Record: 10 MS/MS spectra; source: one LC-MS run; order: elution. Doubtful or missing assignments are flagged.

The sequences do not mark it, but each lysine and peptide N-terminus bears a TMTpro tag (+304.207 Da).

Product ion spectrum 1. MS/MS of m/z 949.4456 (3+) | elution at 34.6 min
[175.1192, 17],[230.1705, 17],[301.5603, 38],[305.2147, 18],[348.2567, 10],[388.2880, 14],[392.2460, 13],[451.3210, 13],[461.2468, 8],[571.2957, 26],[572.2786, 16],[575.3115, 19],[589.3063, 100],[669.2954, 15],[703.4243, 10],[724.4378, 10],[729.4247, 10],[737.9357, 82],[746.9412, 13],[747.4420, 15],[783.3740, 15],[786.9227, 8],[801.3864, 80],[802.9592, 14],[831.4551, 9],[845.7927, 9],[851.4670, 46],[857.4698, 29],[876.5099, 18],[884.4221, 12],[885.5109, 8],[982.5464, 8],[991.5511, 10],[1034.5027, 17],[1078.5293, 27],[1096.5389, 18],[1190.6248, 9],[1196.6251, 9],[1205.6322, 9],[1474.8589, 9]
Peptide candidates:
- SNS(ph)LRKES(ph)PPT(ph)PDQGAASR: 95%
Formula: C97[13C]14H189N30[15N]4O46P3
Explained intensity: 43%
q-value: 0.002
Protein's organism: Mus musculus
Explained peaks: y1 175.1192 | intact tag 305.2147 | b1 392.2460 | y5 461.2468 | y6-H2O 571.2957 | y6-NH3 572.2786 | b3-H3PO4 575.3115 | y6 589.3063 | b7-H3PO4²⁺ 703.4243 | y8-H2O 783.3740 | b8-H3PO4²⁺ 786.9227 | y8 801.3864 | y11-H3PO4 1078.5293

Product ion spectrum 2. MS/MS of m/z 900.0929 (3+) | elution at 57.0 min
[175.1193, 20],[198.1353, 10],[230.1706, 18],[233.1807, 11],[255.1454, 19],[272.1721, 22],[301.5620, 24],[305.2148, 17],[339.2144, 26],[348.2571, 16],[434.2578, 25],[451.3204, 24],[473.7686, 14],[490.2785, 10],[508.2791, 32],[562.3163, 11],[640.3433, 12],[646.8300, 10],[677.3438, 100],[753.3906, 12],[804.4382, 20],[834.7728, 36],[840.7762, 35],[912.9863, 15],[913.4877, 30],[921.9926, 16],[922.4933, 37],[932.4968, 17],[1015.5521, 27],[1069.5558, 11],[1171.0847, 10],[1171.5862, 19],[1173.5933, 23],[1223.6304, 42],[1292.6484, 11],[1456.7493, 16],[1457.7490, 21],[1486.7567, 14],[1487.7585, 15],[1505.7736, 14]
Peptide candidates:
- EQDLRS(ph)PPS(ph)PGHQSVQAFPR at M+1: 99%
Formula: C104[13C]7H176N32[15N]2O40P2
Explained intensity: 51%
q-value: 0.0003
Protein's organism: Mus musculus
Explained peaks: y1 175.1193 | y2-NH3 255.1454 | y2 272.1721 | intact tag 305.2148 | b1 434.2578 | b5²⁺ 473.7686 | y4 490.2785 | b6-H3PO4²⁺ 508.2791 | b2 562.3163 | y12-H3PO4²⁺ 646.8300 | b3 677.3438 | y7 804.4382 | y8 932.4968 | b6-H3PO4 1015.5521 | y9 1069.5558 | y11 1223.6304 | y12-H3PO4 1292.6484 | y14-H3PO4 1486.7567 | y14-H3PO4+i 1487.7585

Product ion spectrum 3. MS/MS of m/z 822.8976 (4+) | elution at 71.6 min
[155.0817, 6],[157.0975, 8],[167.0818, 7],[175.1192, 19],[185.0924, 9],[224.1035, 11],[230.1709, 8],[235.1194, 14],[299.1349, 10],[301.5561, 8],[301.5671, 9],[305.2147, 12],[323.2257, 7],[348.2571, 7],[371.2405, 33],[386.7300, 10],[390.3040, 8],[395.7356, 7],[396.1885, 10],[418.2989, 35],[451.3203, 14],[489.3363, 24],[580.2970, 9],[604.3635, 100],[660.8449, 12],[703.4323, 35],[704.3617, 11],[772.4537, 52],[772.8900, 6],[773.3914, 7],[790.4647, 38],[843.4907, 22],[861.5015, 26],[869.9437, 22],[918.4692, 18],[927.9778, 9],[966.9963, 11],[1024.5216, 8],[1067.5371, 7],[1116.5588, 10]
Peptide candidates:
- LADVSAPSGGPPPPHS(ph)PYSGPPSRGS(ph)PVR at M+1: 30%
- LADVSAPS(ph)GGPPPPHSPYSGPPSRGS(ph)PVR at M+1: 10%
- LADVSAPS(ph)GGPPPPHS(ph)PYSGPPSRGSPVR at M+1: 5%
- LADVSAPSGGPPPPHSPYSGPPS(ph)RGS(ph)PVR at M+1: 5%
Explained peaks (best match): GP internal 155.0817 | PS-CO internal 157.0975 | PS-H2O internal 167.0818 | y1 175.1192 | PS internal 185.0924 | PH internal 235.1194 | PSGG internal 299.1349 | intact tag 305.2147 | y3 371.2405 | a1 390.3040 | PSGGP internal 396.1885 | b1 418.2989 | b2 489.3363 | b3 604.3635 | b4 703.4323 | b5-H2O 772.4537 | b5 790.4647 | b6-H2O 843.4907 | b6 861.5015

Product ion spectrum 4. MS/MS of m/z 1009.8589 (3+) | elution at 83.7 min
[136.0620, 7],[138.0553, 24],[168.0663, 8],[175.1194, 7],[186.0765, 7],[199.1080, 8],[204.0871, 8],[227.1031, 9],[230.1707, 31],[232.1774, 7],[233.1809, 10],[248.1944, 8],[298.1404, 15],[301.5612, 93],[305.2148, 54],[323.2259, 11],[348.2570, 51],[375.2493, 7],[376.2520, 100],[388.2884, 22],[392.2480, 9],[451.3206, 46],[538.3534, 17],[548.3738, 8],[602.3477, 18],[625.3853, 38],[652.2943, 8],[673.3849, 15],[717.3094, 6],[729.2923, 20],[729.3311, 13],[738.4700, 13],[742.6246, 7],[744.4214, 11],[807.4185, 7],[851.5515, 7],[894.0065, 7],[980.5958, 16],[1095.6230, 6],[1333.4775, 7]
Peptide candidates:
- APEAAVS(ph)DDGKSDDELLSSK at M+1: 95%
Formula: C107[13C]21H212N25[15N]6O49P
Explained intensity: 56%
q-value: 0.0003
Protein's organism: Mus musculus
Explained peaks: PE-CO internal 199.1080 | PE internal 227.1031 | PEA internal 298.1404 | intact tag 305.2148 | a1 348.2570 | b1 376.2520 | y1 451.3206 | y2 538.3534 | b3 602.3477 | y3 625.3853 | b4 673.3849 | y4 738.4700 | b5 744.4214 | y5 851.5515 | y11²⁺ 894.0065 | y6 980.5958 | y7 1095.6230

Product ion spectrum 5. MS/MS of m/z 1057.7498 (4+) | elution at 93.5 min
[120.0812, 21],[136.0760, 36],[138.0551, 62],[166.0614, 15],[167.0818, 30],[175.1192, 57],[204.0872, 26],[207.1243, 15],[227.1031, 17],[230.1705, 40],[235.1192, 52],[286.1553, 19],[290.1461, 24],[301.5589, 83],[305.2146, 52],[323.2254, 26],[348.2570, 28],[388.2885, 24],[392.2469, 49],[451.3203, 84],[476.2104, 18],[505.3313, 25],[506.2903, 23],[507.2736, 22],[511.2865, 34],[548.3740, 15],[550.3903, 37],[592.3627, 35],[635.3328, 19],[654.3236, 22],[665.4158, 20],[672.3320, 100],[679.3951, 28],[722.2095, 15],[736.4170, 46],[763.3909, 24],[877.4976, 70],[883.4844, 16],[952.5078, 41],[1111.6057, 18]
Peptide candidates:
- SLSSGFS(ph)PEEAQQ(deam)QDEEFEKKT(ph)PVGEDR: 25%
- SLSSGFS(ph)PEEAQQQ(deam)DEEFEKKT(ph)PVGEDR: 20%
- SLSSGFS(ph)PEEAQQQDEEFEKKT(ph)PVGEDR at M+1: 20%
- SLSSGFS(ph)PEEAQ(deam)QQDEEFEKKT(ph)PVGEDR: 20%
Protein's organism: Mus musculus
Explained peaks (best match): imm. F 120.0812 | y1 175.1192 | y2 290.1461 | intact tag 305.2146 | b1 392.2469 | y4 476.2104 | b2 505.3313 | b3 592.3627 | y6-H2O 654.3236 | y6 672.3320 | b4 679.3951 | b5 736.4170 | b6 883.4844 | b7-H3PO4 952.5078

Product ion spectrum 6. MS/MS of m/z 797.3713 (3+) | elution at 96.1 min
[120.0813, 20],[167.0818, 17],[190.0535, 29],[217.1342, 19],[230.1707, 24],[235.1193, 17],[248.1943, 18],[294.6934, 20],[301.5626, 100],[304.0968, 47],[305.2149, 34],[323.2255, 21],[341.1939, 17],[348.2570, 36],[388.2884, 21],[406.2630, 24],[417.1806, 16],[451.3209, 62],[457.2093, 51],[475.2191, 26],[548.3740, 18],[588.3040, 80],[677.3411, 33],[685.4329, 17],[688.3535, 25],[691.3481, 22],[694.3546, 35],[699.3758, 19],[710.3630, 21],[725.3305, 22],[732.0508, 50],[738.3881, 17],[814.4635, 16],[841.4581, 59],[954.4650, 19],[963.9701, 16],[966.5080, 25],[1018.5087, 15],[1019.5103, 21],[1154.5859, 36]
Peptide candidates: unknown

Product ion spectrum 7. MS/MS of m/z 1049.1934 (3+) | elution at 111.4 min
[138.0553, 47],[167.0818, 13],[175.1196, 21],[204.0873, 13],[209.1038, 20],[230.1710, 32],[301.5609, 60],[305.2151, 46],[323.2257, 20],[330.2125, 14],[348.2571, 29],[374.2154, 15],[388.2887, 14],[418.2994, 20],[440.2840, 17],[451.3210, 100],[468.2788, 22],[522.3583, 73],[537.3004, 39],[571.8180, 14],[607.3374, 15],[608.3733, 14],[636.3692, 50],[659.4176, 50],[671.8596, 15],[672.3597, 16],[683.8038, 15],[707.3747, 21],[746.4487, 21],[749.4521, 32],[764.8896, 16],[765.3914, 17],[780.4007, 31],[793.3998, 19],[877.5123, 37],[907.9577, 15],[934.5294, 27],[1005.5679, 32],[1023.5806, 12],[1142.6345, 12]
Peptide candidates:
- YS(ph)VLQQHAEADGVEALDSTSHAK at M+1: 99%
Formula: C120[13C]14H213N32[15N]4O48P
Explained intensity: 66%
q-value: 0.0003
Protein's organism: Mus musculus
Explained peaks: HA internal 209.1038 | intact tag 305.2151 | y3²⁺ 330.2125 | a1 440.2840 | y1 451.3210 | b1 468.2788 | y2 522.3583 | b2-H3PO4 537.3004 | b7-H3PO4²⁺ 571.8180 | b8-H3PO4²⁺ 607.3374 | b3-H3PO4 636.3692 | y3 659.4176 | b9-H3PO4²⁺ 671.8596 | b9-H3PO4²⁺+i 672.3597 | b10-H3PO4²⁺ 707.3747 | y4 746.4487 | b4-H3PO4 749.4521 | b11-H3PO4²⁺ 764.8896 | b11-H3PO4²⁺+i 765.3914 | b12-H3PO4²⁺ 793.3998 | b5-H3PO4 877.5123 | y6 934.5294 | b6-H3PO4 1005.5679 | b7-H3PO4 1142.6345

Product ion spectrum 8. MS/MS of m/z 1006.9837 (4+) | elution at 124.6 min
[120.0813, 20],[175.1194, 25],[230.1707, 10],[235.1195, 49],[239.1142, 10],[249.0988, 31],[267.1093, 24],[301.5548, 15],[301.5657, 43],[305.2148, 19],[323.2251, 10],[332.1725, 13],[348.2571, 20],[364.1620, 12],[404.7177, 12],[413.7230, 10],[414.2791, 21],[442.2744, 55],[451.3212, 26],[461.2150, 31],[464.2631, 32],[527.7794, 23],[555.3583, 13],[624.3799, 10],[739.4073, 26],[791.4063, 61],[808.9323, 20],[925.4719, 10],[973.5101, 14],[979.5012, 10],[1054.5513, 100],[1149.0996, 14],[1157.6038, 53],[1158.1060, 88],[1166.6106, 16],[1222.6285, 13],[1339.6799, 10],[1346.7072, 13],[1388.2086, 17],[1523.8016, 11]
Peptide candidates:
- HLS(ph)DSLDPPHEPLFAGPDRNPYLLS(ph)PTEAFAR at M+1: 55%
- HLSDS(ph)LDPPHEPLFAGPDRNPYLLS(ph)PTEAFAR at M+1: 30%
Protein's organism: Mus musculus
Explained peaks (best match): imm. F 120.0813 | y1 175.1194 | PH internal 235.1195 | HE-CO internal 239.1142 | HE-H2O internal 249.0988 | HE internal 267.1093 | intact tag 305.2148 | PPH internal 332.1725 | PHE internal 364.1620 | b5-H3PO4²⁺ 413.7230 | a1 414.2791 | b1 442.2744 | PPHE internal 461.2150 | y4 464.2631 | b7-H3PO4²⁺ 527.7794 | b2 555.3583 | b3-H3PO4 624.3799 | b4-H3PO4 739.4073 | y7 791.4063 | y14-H3PO4²⁺ 808.9323 | y9-H3PO4 973.5101 | b7-H3PO4 1054.5513 | y21-H3PO4²⁺ 1157.6038 | y21-H3PO4²⁺+i 1158.1060 | y12-H3PO4 1346.7072

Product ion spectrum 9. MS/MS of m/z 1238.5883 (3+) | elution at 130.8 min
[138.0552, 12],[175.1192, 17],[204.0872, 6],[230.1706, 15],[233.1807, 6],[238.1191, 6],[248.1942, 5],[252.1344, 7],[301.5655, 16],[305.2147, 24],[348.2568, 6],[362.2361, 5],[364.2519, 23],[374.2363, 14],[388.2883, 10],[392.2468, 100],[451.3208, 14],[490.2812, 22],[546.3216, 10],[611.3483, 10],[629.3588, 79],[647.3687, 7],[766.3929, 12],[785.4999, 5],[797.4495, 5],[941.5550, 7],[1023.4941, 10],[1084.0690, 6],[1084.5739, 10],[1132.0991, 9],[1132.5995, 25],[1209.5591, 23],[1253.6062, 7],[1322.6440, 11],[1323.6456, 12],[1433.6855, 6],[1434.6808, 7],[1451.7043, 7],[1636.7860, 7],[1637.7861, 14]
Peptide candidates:
- SPGT(ph)PAGEGSGS(ph)PPKWQIGEQEFEALMR at M+2: 60%
- SPGTPAGEGS(ph)GS(ph)PPKWQIGEQEFEALMR at M+2: 15%
- SPGT(ph)PAGEGS(ph)GSPPKWQIGEQEFEALMR at M+2: 15%
Protein's organism: Mus musculus
Explained peaks (best match): y1 175.1192 | intact tag 305.2147 | a1 364.2519 | b1 392.2468 | y4 490.2812 | b3 546.3216 | b4-H3PO4 629.3588 | y6 766.3929 | b6-H3PO4 797.4495 | PPKWQ internal 941.5550 | y8 1023.4941 | y16²⁺ 1132.0991 | y16²⁺+i 1132.5995 | y10 1209.5591 | y11 1322.6440 | y11+i 1323.6456 | y12-NH3 1433.6855 | y12-NH3+i 1434.6808 | y13 1636.7860 | y13+i 1637.7861

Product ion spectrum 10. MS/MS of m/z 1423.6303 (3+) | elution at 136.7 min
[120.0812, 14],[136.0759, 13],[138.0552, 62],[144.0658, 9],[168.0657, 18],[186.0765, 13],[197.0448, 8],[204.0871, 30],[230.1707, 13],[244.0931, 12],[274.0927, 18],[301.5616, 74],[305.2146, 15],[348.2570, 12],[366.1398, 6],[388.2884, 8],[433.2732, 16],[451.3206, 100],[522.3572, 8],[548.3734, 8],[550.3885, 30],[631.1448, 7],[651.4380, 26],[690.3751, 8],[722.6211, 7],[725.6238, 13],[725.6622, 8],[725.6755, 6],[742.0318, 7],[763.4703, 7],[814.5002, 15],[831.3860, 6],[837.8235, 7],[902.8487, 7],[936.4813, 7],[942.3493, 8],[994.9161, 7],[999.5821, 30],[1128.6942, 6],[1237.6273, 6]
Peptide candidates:
- QQES(ph)DDSLVDYGEGGEGQFNEDGS(ph)FIGQYTVK at M+2: 15%
- QQES(ph)DDS(ph)LVDYGEGGEGQFNEDGSFIGQYTVK at M+2: 15%
- QQESDDS(ph)LVDYGEGGEGQFNEDGS(ph)FIGQYTVK at M+2: 15%
- QQESDDS(ph)LVDY(ph)GEGGEGQFNEDGSFIGQYTVK at M+2: 5%
Explained peaks (best match): imm. F 120.0812 | imm. Y 136.0759 | GEG internal 244.0931 | intact tag 305.2146 | b1 433.2732 | y1 451.3206 | y2 550.3885 | y3 651.4380 | b3 690.3751 | y4 814.5002 | y6 999.5821

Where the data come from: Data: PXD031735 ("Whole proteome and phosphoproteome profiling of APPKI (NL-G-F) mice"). Biological source: Mus musculus. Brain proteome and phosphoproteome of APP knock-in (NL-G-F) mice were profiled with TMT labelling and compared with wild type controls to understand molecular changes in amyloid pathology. Sample details: material: brain. Enzyme: trypsin. Recorded with HCD fragmentation (instrument: Q Exactive HF).